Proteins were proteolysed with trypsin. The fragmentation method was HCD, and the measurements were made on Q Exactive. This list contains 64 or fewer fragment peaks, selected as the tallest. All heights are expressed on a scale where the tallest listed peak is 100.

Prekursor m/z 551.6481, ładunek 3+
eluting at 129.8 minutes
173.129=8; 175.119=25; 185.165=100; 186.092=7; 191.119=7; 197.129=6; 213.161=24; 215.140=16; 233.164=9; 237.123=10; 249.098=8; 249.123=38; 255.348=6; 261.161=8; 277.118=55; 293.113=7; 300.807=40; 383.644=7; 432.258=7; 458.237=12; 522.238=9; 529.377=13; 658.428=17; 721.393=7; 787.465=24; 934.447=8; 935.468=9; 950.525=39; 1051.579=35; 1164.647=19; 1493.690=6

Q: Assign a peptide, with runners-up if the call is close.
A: VIFELTYEELLKR (99%)

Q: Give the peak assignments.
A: 185.165: a2; 277.118: int FE; 950.525: y7; 249.123: int FE-CO; 1051.579: y8; 175.119: y1; 213.161: b2; 787.465: y6; 1164.647: y9; 658.428: y5; 215.140: int LT; 529.377: y4; 233.164: int IF-CO; 261.161: int IF; 293.113: int YE; 197.129: int LT-H2O

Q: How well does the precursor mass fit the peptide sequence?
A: Calculation gives m/z 551.6468, hence an error of +2.4 ppm.

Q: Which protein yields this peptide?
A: Inter-alpha-trypsin inhibitor heavy chain H3 (Itih3, Q63416), residues 150 to 162.